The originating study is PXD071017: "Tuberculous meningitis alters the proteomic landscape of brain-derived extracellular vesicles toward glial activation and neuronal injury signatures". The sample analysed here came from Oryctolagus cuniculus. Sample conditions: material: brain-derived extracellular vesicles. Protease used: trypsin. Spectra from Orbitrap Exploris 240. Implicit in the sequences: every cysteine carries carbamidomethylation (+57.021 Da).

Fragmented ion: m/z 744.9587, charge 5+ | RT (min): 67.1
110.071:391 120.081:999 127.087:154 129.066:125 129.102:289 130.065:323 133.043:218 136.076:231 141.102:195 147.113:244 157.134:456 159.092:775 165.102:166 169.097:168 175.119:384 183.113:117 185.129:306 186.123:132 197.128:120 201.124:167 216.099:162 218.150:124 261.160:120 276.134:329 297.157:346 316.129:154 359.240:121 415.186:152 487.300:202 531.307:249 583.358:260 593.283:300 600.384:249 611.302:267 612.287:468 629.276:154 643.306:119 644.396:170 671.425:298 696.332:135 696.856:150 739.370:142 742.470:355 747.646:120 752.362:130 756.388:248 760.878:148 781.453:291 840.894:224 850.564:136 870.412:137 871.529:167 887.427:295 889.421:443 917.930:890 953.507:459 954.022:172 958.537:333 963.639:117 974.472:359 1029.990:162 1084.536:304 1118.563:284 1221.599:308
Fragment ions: 175.119 = y1 | 531.307 = y4 | 644.396 = y5 | 781.453 = y6 | 953.507 = y8 | 1084.536 = y9 | 1221.599 = y10 | 611.302 = y10++ | 760.878 = y13++ | 840.894 = y14++ | 889.421 = y15++ | 593.283 = y15+++ | 917.930 = y16++ | 612.287 = y16+++ | 974.472 = y17++ | 185.129 = b2 | 756.388 = b8 | 887.427 = b9 | 752.362 = y13-NH3++ | 1029.990 = y18-NH3++ | 739.370 = b8-NH3 | 870.412 = b9-NH3 | 157.134 = a2 | 129.066 = internal AG | 141.102 = internal PA-CO | 169.097 = internal PA | 216.099 = internal TN | 276.134 = internal FQ | 297.157 = internal PAQ | 316.129 = internal WE | 110.071 = H immonium | 120.081 = F immonium | 133.043 = C(cam) immonium | 159.092 = W immonium
Leading candidate: IAGTNAEVMPAQWEFQIGPCEGIHMGDHLWVAR (prob. 0.90)
Chemical formula: C165H246N46O47S3 | Calculated mass: 3719.7436 Da | Explained intensity: 66% | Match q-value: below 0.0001 | Source protein: Glutamine synthetase (GLUL, G1SW00) | Protein's organism: Oryctolagus cuniculus | Neutral mass: 3719.757 Da | Order not shown by the fragments: I1-A2, G3-V8, P10-Q16, E21-I23, G26-D27, W30-A32